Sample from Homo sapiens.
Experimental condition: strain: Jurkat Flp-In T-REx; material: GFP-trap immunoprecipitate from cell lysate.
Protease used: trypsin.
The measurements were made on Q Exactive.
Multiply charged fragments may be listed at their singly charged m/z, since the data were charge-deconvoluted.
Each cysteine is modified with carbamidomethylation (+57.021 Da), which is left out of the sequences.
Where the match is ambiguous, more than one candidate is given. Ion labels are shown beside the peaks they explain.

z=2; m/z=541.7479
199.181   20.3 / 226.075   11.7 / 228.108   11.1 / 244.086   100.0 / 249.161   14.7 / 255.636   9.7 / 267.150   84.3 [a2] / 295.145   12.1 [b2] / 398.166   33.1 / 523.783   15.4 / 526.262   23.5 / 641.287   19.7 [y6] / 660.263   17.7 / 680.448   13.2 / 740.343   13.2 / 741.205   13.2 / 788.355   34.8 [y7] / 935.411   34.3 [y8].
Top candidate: FFFDVGSNK with a sodium ion in place of a proton (+21.982 Da) (unlocalised) [40%]